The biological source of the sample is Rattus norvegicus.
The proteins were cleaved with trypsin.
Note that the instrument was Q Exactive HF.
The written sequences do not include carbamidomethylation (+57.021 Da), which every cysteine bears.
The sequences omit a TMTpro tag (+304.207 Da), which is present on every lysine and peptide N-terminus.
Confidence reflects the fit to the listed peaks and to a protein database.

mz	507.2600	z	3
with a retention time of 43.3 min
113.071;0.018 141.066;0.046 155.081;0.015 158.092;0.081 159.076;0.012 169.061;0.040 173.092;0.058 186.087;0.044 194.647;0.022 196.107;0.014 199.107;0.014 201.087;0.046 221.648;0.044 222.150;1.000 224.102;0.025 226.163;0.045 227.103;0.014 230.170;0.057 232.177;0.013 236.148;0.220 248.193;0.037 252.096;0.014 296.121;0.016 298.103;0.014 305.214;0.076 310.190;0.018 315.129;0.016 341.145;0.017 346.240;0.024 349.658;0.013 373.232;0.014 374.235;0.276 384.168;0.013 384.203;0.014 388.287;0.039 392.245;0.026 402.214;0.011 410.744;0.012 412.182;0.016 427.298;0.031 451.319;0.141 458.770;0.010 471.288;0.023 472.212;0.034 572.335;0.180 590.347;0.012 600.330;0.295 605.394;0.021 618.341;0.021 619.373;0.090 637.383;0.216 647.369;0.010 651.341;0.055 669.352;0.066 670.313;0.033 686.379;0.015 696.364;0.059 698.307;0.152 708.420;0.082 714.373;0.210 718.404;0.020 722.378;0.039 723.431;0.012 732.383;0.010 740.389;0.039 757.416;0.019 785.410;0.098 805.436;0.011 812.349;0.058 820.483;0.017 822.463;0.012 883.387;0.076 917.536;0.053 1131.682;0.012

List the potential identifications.
S(ph)PENAEGK
Estimated probability: 0.99

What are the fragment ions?
y1^2 226.163; whole tag 305.214; y3-18^2 310.190; ENA internal 315.129; PEN internal 341.145; PENA internal 412.182; y1 451.319; b2-98 471.288; b1 472.212; b3-98 600.330; y3-18 619.373; y3 637.383; a3 670.313; b3 698.307; y4 708.420; b4-98 714.373; b5-98 785.410; y5-17 805.436; b4 812.349; y5 822.463; b5 883.387